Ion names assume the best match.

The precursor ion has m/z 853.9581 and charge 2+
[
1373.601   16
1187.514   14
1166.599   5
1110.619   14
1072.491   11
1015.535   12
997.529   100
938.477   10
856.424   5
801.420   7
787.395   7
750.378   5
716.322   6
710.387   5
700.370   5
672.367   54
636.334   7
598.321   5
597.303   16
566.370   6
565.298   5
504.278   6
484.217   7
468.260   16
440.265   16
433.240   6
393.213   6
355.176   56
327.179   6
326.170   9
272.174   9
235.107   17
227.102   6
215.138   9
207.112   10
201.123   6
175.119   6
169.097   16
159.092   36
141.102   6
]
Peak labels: 141.10 -> internal PA-CO, 159.09 -> W immonium, 169.10 -> internal PA, 215.14 -> a2, 326.17 -> internal PLD, 355.18 -> internal PAW, 393.21 -> b4-H2O, 433.24 -> y4, 468.26 -> internal IPAW, 504.28 -> y5, 565.30 -> internal PLDPAA, 597.30 -> b5, 672.37 -> y7, 710.39 -> b6, 787.40 -> y8, 997.53 -> y10, 1110.62 -> y11
Interpretation: EIPAWIPLDPAAANTK
Probability: 0.90
Mods: none; Precursor mass error: -1.3 ppm; Protein match: Zinc-alpha-2-glycoprotein (Azgp1, Q63678); Measured neutral mass: 1705.902 Da; Residues whose order the peaks leave open: E1-W5, P7-L8, P10-A11, A13-K16
Further peaks fit a co-eluting peptide: AYVWDTDEEYLFR, 2+, precursor 853.89. Ions: 175.12 -> y1, 235.11 -> b2, 856.42 -> y6, 1072.49 -> y8, 1187.51 -> y9, 1373.60 -> y10

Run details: Sample species: Rattus norvegicus. Conditions of this sample: material: beta cell line (insulinoma cells); extract: anti-FLAG co-immunoprecipitate, on-bead tryptic digest. Digestion enzyme: trypsin. Mass spectrometer: Q Exactive. Fragmentation method: HCD.